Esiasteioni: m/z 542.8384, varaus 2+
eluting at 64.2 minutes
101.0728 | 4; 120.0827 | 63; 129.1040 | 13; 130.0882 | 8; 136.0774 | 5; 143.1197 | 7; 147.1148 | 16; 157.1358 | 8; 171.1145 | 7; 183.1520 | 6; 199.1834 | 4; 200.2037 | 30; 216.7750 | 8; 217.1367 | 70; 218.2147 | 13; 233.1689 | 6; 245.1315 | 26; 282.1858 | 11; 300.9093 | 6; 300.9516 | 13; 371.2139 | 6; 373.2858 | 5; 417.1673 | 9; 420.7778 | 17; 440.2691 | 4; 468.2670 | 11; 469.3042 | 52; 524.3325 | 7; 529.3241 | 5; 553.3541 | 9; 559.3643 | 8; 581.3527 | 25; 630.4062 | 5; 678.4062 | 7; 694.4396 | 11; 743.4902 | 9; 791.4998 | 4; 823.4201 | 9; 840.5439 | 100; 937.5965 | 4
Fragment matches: y1+ +K at 147.11; y3+ +LI at 373.29; y4+ +W at 559.36; y5+ +A at 630.41; y6+ +L at 743.49; y7+ +P at 840.54; y7++ at 420.78; y8+ +P at 937.60; y8++ at 469.30; b2+ +FP at 245.13; y1-H2O+ at 129.10; y1-NH3+ at 130.09; a2+ at 217.14; int(PLA) at 282.19; int(LAW) at 371.21; int(PLAW) at 468.27; int(PLAWL) at 581.35; int(PPLAWL) at 678.41; int(PLAWLI) at 694.44; Imm-F at 120.08
Putative peptide: FPPLAWLIK [99%]
Molecular formula: C57H85N11O10 | Precursor mass error: +13.0 ppm | Share of listed intensity explained: 74% | Backbone bonds with an ion: 7 of 8 | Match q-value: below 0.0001 | Order not shown by the fragments: none

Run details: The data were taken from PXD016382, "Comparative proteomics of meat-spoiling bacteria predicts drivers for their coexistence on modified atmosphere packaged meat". The peptides result from digestion with trypsin. Instrument: Q Exactive HF-X, HCD.